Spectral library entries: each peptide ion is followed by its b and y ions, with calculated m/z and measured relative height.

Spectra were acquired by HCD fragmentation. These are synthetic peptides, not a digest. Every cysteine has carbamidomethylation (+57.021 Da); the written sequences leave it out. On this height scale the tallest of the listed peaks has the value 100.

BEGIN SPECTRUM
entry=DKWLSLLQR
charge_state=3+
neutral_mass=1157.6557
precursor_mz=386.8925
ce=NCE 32
[175.119, 99%] [y1]
[208.634, 7%] [y3^2+]
[244.129, 14%] [b2]
[303.178, 58%] [y2]
[416.262, 100%] [y3]
[430.208, 13%] [b3]
[529.346, 21%] [y4]
[543.293, 18%] [b4]
[616.378, 26%] [y5]
[630.325, 9%] [b5]
END SPECTRUM

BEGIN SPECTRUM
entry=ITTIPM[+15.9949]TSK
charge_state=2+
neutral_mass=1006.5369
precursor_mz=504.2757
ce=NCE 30
[147.113, 2%] [y1]
[215.139, 23%] [b2]
[234.145, 1%] [y2]
[290.144, 4%] [y5^2+]
[316.187, 4%] [b3]
[335.193, 4%] [y3]
[346.686, 1%] [y6^2+]
[447.734, 1%] [y8^2+]
[482.228, 1%] [y4]
[579.281, 100%] [y5]
[692.365, 12%] [y6]
[793.412, 44%] [y7]
[894.460, 23%] [y8]
END SPECTRUM

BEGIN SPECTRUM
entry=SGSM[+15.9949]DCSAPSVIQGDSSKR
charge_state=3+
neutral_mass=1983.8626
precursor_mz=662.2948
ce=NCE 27
[145.061, 15%] [b2]
[175.119, 17%] [y1]
[232.093, 9%] [b3]
[239.143, 6%] [y4^2+]
[379.128, 13%] [b4]
[389.196, 20%] [y7^2+]
[445.738, 33%] [y8^2+]
[477.278, 14%] [y4]
[494.155, 8%] [b5]
[587.315, 97%] [y11^2+]
[592.305, 19%] [y5]
[622.833, 51%] [y12^2+]
[649.326, 81%] [y6]
[666.349, 61%] [y13^2+]
[746.365, 64%] [y14^2+]
[777.385, 88%] [y7]
[803.878, 100%] [y15^2+]
[812.255, 20%] [b8]
[877.396, 23%] [y16^2+]
[890.469, 34%] [y8]
[1095.408, 13%] [b11]
[1173.622, 12%] [y11]
END SPECTRUM

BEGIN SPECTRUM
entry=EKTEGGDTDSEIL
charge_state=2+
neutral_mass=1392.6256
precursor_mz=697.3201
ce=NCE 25
[132.102, 14%] [y1]
[245.186, 32%] [y2]
[258.145, 2%] [b2]
[359.193, 2%] [b3]
[374.229, 1%] [y3]
[461.261, 1%] [y4]
[467.193, 1%] [b9^2+]
[488.235, 4%] [b4]
[510.709, 4%] [b10^2+]
[545.257, 1%] [b5]
[575.231, 37%] [b11^2+]
[602.278, 1%] [b6]
[631.773, 22%] [b12^2+]
[677.335, 1%] [y6]
[717.305, 4%] [b7]
[818.353, 2%] [b8]
[906.405, 1%] [y9]
[933.380, 8%] [b9]
[1020.412, 7%] [b10]
[1136.495, 1%] [y11]
[1149.454, 100%] [b11]
[1262.538, 13%] [b12]
END SPECTRUM

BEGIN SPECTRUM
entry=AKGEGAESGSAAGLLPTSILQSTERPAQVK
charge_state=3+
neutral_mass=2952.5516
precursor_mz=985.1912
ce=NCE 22
[200.139, 46%] [b2]
[246.181, 24%] [y2]
[386.203, 55%] [b4]
[514.262, 35%] [b6]
[542.330, 21%] [y5]
[643.305, 61%] [b7]
[650.331, 21%] [b15^2+]
[698.431, 37%] [y6]
[730.337, 27%] [b8]
[827.960, 67%] [y15^2+]
[884.502, 43%] [y16^2+]
[945.427, 16%] [b11]
[969.555, 54%] [y18^2+]
[1005.073, 58%] [y19^2+]
[1015.553, 27%] [y9]
[1040.592, 35%] [y20^2+]
[1112.618, 90%] [y22^2+]
[1128.571, 25%] [b24^2+]
[1156.134, 100%] [y23^2+]
[1186.570, 28%] [b14]
[1206.622, 30%] [b25^2+]
[1220.656, 41%] [y24^2+]
[1256.174, 19%] [y25^2+]
[1256.696, 37%] [y11]
[1284.685, 70%] [y26^2+]
[1299.654, 48%] [b15]
[1654.912, 22%] [y15]
END SPECTRUM